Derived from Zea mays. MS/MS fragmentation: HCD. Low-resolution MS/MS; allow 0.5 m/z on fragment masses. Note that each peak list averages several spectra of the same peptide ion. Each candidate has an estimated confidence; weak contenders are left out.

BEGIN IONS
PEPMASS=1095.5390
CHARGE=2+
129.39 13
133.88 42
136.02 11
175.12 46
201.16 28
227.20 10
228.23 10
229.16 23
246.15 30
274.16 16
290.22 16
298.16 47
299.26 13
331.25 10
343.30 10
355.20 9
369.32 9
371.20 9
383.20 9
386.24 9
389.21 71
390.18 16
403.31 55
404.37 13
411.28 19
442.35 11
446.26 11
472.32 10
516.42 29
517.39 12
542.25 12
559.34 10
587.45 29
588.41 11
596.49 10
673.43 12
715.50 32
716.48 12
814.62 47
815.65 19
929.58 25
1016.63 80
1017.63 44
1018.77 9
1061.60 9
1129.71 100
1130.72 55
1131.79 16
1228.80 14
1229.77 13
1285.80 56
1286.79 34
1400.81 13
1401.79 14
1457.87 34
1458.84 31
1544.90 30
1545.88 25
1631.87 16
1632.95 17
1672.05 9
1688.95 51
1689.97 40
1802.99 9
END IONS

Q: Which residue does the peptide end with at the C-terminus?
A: The residue is arginine (R).

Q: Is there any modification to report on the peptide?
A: Yes, namely carbamidomethylation on C3.

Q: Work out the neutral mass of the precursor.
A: 2189.063 Da, calculated as (m/z − 1.00728) × 2.

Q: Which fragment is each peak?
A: 175.12 = y(1)+ | 201.16 = a(2)+ | 229.16 = b(2)+ | 290.22 = y(2)+ | 371.20 = b(3)-H2O+ | 386.24 = y(3)-NH3+ | 389.21 = b(3)+ | 390.18 = b(3)+ isotope | 403.31 = y(3)+ | 404.37 = y(3)+ isotope | 516.42 = y(4)+ | 517.39 = y(4)+ isotope | 559.34 = b(5)+ | 587.45 = y(5)+ | 588.41 = y(5)+ isotope | 715.50 = y(6)+ | 716.48 = y(6)+ isotope | 814.62 = y(7)+ | 815.65 = y(7)+ isotope | 929.58 = y(8)+ | 1016.63 = y(9)+ | 1017.63 = y(9)+ isotope | 1061.60 = b(11)+ | 1129.71 = y(10)+ | 1130.72 = y(10)+ isotope | 1228.80 = y(11)+ | 1229.77 = y(11)+ isotope | 1285.80 = y(12)+ | 1286.79 = y(12)+ isotope | 1400.81 = y(13)+ | 1457.87 = y(14)+ | 1458.84 = y(14)+ isotope | 1544.90 = y(15)+ | 1545.88 = y(15)+ isotope | 1631.87 = y(16)+ | 1632.95 = y(16)+ isotope | 1688.95 = y(17)+ | 1689.97 = y(17)+ isotope

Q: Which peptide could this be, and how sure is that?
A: DLC[Carbamidomethyl]IGSSGDGVISDVQAILDR
Certainty: 99%

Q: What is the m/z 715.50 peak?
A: The peak at m/z 715.50 is the ion y(6)+, which here means the last 6 residues (QAILDR), charge 1+.

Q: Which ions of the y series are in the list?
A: y1, y2, y3, y4, y5, y6, y7, y8, y9, y10, y11, y12, y13, y14, y15, y16 and y17.

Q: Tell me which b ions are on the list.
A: b2, b3, b5 and b11.